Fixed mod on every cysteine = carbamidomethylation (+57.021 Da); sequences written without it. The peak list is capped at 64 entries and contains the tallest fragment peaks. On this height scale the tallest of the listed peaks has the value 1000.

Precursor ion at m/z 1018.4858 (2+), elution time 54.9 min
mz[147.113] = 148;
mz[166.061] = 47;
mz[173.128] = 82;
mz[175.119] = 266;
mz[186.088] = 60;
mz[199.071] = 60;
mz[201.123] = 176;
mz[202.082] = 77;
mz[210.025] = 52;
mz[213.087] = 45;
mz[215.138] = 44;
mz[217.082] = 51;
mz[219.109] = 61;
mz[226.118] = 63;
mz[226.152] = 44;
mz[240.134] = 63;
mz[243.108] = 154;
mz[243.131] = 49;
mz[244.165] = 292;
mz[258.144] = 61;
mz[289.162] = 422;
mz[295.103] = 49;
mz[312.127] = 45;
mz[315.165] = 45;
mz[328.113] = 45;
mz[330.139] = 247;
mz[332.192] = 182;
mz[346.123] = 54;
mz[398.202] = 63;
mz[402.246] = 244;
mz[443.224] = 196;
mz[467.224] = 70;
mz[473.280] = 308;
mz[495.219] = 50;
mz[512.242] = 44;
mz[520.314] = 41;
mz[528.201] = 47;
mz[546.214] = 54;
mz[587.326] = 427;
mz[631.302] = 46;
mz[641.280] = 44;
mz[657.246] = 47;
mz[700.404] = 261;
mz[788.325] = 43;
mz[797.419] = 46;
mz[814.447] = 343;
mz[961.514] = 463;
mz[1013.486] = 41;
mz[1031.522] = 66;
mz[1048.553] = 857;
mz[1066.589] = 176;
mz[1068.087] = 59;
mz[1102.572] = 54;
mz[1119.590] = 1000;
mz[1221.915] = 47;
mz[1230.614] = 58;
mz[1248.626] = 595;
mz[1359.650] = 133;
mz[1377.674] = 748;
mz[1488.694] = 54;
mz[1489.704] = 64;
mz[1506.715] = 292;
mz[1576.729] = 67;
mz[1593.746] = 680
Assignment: LSGGQSEEEASFNLNAINR, 0.99
PTMs: none | Formula: C84H134N26O33 | Precursor mass error: -1.8 ppm | Bonds covered: 17 of 18 | Observed mass: 2034.957 Da | Residues the ladder does not order: L1-S2
Annotated peaks:
1119.590  y10
1048.553  y9
1377.674  y12
1593.746  y14
1248.626  y11
961.514  y8
587.326  y5
289.162  y2
814.447  y7
473.280  y4
1506.715  y13
175.119  y1
700.404  y6
330.139  int. SGGQ
402.246  y3
443.224  b5
201.123  b2
243.108  int. GGQ
1359.650  y12-H2O
173.128  a2
202.082  int. SGG
1576.729  y14-NH3
1031.522  y9-NH3
1489.704  y13-NH3
240.134  b3-H2O
258.144  b3
186.088  int. GQ
199.071  int. SE-H2O
1230.614  y11-H2O
346.123  int. SEE
1488.694  y13-H2O
1102.572  y10-NH3
217.082  int. SE
797.419  y7-NH3
328.113  int. SEE-H2O
315.165  b4
512.242  b6-H2O
641.280  b7-H2O

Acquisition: Sample organism: Homo sapiens. Acquired with HCD fragmentation.